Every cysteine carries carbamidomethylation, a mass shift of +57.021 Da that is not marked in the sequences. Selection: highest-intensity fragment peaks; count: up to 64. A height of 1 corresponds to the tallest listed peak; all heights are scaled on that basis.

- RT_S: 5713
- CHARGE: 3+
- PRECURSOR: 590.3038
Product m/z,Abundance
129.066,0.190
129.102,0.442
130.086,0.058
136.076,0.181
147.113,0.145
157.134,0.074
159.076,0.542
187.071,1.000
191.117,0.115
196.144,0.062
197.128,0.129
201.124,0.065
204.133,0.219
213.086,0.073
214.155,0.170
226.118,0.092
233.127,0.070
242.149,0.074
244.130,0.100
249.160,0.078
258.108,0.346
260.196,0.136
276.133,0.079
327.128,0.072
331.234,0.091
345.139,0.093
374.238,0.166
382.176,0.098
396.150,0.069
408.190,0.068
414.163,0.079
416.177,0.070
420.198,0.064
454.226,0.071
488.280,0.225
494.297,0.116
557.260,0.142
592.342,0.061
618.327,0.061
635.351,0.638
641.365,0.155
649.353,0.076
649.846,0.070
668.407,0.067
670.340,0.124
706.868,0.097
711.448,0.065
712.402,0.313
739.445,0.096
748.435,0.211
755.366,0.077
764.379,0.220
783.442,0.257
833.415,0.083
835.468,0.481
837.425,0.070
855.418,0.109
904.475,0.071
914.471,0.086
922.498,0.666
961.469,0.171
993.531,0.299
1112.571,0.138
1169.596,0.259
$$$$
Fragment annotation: 129.102 is y1-H2O | 712.402 is y6 | 1169.596 is y11 | 783.442 is y7 | 764.379 is y14^2 | 129.066 is b2 | 136.076 is Imm-Y | 214.155 is a3 | 641.365 is y5 | 147.113 is y1 | 1112.571 is y10 | 260.196 is y2 | 494.297 is y4 | 855.418 is b9 | 382.176 is int. AFY | 706.868 is y13^2 | 331.234 is y3 | 914.471 is y8 | 755.366 is b15^2 | 649.353 is y12^2 | 242.149 is b3 | 416.177 is int. DDKG | 130.086 is y1-NH3
Peptide: GAIDDKGPTMAAFYALK
How sure: 99%
Molecular formula: C80H125N19O24S; Monoisotopic mass: 1767.8866 Da; Species: Bacillus atrophaeus; Measured neutral mass: 1767.890 Da; Order not shown by the fragments: G1-A2, P8-T9

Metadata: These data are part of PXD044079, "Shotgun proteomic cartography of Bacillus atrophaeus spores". The sample analysed here came from Bacillus atrophaeus ATCC 9372. Recorded for this sample: strain: ATCC 9372; material: spores; extract: SDS-PAGE single band, trypsin digest. Proteins were digested with trypsin. Measured on Q Exactive HF.